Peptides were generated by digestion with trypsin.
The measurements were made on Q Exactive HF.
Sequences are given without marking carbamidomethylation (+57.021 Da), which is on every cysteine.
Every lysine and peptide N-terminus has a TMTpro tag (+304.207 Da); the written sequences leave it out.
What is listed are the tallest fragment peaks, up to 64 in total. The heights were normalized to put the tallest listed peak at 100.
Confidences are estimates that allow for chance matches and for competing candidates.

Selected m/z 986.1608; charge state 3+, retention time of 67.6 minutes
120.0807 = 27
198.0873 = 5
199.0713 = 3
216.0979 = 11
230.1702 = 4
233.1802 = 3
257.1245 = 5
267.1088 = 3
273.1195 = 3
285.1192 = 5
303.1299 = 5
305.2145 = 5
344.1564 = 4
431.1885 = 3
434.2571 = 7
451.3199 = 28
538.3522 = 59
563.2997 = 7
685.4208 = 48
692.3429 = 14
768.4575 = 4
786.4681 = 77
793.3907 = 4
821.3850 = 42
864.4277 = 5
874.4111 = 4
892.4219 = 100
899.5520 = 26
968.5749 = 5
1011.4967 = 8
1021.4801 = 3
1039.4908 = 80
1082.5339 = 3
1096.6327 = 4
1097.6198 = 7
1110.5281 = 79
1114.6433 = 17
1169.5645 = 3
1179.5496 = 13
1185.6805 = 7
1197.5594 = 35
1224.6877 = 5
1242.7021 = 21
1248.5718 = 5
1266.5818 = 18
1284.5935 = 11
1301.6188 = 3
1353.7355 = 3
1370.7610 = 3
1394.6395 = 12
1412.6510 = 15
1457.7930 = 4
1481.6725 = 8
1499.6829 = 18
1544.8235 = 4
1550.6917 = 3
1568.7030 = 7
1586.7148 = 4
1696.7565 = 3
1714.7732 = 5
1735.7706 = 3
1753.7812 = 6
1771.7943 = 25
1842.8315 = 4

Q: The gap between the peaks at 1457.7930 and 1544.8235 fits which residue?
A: The gap comes to 87.0305. The residue that fits is serine (S), residue mass 87.0320.

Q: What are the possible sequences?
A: EEEEAFASSQSSQGAQSLTFSK
Posterior probability: 0.99

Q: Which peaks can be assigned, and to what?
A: {"y1": 451.3199, "y2": 538.3522, "y3": 685.4208, "y4": 786.4681, "y5": 899.5520, "y7": 1114.6433, "y8": 1185.6805, "y9": 1242.7021, "y10": 1370.7610, "y11": 1457.7930, "y12": 1544.8235, "b1": 434.2571, "b2": 563.2997, "b3": 692.3429, "b4": 821.3850, "b5": 892.4219, "b6": 1039.4908, "b7": 1110.5281, "b8": 1197.5594, "b9": 1284.5935, "b10": 1412.6510, "b11": 1499.6829, "b12": 1586.7148, "b13": 1714.7732, "b14": 1771.7943, "b15": 1842.8315, "y4-H2O": 768.4575, "y6-H2O": 968.5749, "y7-H2O": 1096.6327, "y7-NH3": 1097.6198, "y9-H2O": 1224.6877, "y10-NH3": 1353.7355, "b5-H2O": 874.4111, "b6-H2O": 1021.4801, "b8-H2O": 1179.5496, "b9-H2O": 1266.5818, "b10-H2O": 1394.6395, "b11-H2O": 1481.6725, "b12-H2O": 1568.7030, "b13-H2O": 1696.7565, "b14-H2O": 1753.7812, "a4": 793.3907, "a5": 864.4277, "a6": 1011.4967, "a7": 1082.5339, "a8": 1169.5645, "internal SQ-H2O": 198.0873, "internal SQ": 216.0979, "internal QGA": 257.1245, "internal SQG": 273.1195, "internal SSQ-H2O": 285.1192, "internal SSQ": 303.1299, "internal SQGA": 344.1564, "internal QSSQ": 431.1885, "immonium F": 120.0807, "cleaved tag": 305.2145}

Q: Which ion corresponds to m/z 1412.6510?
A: m/z 1412.6510 corresponds to b10, i.e. the first 10 residues (EEEEAFASSQ), charge 1+.

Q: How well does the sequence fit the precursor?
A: Using the theoretical m/z of 986.1604, one obtains an error of +0.4 ppm.